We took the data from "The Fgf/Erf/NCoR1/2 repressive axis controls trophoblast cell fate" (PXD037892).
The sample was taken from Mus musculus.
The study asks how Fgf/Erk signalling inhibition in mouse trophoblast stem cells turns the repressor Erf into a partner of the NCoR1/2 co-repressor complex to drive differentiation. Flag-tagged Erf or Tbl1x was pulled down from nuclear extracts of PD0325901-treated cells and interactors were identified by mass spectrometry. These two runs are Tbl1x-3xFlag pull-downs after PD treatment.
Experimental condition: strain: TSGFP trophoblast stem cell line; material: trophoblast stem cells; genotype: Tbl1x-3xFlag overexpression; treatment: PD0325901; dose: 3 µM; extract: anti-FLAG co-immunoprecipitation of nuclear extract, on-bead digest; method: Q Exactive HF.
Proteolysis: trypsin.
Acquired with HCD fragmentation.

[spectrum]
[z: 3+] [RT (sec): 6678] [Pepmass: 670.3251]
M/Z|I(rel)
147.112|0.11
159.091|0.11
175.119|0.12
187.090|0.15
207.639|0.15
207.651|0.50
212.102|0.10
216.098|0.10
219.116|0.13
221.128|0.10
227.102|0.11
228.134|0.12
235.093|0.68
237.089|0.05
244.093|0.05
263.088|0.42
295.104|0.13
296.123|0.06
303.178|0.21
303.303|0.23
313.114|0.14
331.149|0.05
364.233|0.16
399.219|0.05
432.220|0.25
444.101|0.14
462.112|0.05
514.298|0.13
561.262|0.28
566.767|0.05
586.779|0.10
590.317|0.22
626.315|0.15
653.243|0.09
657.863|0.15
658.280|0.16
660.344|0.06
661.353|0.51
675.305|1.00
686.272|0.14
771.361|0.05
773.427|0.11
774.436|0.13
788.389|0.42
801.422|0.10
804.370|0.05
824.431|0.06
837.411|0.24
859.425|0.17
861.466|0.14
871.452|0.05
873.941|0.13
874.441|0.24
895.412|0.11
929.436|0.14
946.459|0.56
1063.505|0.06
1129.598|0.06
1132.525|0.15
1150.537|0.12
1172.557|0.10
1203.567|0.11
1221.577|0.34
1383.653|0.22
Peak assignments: 175.12 y1; 212.10 int(PN); 216.10 int(NE-CO); 227.10 int(PE); 228.13 int(LN); 235.09 a2; 244.09 int(NE); 263.09 b2; 303.18 y3; 364.23 int(LIH); 432.22 y4; 561.26 y5; 566.77 b10-H2O++; 586.78 y11++; 626.32 b5; 658.28 y6-NH3; 675.31 y6; 771.36 y7-NH3; 788.39 y7; 837.41 b7; 859.43 y8; 873.94 y16++; 874.44 y16++ isotope; 929.44 y9-NH3; 946.46 y9; 1063.51 b9; 1132.53 b10-H2O; 1150.54 b10; 1172.56 y11; 1203.57 b11-H2O; 1221.58 b11; 1383.65 y13
Putative IDs:
* C[Methylthio]LLIHPNPESALNEEAGR | near certain
Mass error: +1.4 ppm
Bond coverage: 11 of 17
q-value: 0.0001
Order not fixed by the main ion series: C1-L2, L3-H5, P6-N7, P8-E9, A16-G17